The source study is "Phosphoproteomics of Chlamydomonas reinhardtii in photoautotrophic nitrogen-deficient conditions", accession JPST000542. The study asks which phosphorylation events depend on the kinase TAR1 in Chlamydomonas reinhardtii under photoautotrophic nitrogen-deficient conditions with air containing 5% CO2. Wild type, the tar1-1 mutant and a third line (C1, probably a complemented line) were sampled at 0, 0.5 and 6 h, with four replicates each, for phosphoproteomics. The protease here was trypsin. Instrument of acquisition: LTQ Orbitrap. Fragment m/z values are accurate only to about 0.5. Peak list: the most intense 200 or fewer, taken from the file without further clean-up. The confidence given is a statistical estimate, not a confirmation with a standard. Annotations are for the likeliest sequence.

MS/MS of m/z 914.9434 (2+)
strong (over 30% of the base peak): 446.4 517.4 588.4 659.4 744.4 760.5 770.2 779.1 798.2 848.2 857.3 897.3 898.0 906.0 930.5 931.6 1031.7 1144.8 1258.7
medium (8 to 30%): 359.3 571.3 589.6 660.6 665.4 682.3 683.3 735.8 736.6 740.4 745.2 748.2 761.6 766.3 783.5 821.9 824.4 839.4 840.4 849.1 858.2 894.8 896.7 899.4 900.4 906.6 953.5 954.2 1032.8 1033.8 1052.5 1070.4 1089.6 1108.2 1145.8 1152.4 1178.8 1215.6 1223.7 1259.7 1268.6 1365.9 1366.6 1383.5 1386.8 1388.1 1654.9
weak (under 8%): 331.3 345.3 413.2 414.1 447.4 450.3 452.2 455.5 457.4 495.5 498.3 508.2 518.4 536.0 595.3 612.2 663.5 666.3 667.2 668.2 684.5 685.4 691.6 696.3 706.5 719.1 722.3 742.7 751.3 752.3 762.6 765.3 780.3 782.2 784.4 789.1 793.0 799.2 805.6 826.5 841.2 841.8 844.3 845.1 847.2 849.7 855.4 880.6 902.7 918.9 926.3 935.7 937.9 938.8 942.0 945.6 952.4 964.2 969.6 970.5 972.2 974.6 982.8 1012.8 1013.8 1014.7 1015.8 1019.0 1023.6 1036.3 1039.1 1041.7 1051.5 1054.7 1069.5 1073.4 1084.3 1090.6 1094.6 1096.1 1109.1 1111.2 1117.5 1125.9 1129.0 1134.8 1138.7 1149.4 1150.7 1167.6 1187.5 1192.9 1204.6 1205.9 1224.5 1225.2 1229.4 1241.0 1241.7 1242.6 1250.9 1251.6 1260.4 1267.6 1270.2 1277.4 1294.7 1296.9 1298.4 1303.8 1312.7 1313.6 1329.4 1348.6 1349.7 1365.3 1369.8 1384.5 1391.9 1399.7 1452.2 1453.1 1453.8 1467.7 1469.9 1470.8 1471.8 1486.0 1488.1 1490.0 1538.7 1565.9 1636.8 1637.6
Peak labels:
y3 +LAR 359.3
y4 +S 446.4
y5 +A 517.4
y6 +A 588.4
y7 +A 659.4
y8 +T 760.5
y10 +GL 930.5
y11 +T 1031.7
y12 +L 1144.8
y13 +N 1258.7
y14 +Q 1386.8
y15++ +T 744.4
b7 798.2
b8 +T 899.4
b10 +GL 1069.5
b13 +TAA 1312.7
b14 +A 1383.5
b17 +SLA 1654.9
y15-H2O 1469.9
b4-H3PO4 345.3
b6-NH3 668.2
b10-H2O 1051.5
b10-NH3 1052.5
b11-H2O 1152.4
b12-H2O 1223.7
b13-H2O 1294.7
b14-NH3 1366.6
b17-H2O 1636.8
b5 or y6-NH3 571.3
p-H2O++ 906.0
y4 13C 447.4
y5 13C 518.4
y6 13C 589.6
y8 13C 761.6
b7 13C 799.2
b8 13C 900.4
y10 13C 931.6
y11 13C 1032.8
y12 13C 1145.8
y13 13C 1259.7
b13 13C 1313.6
b14 13C 1384.5
Best hit: SS[+79.9663]STQNLTGLTAAASLAR [0.35]; else S[+79.9663]SSTQNLTGLTAAASLAR [0.25]; else SSS[+79.9663]TQNLTGLTAAASLAR [0.25]; else SSST[+79.9663]QNLTGLTAAASLAR [0.10]
Positional isomers that this scan does not fully resolve.
Neutral mass: 1827.872 Da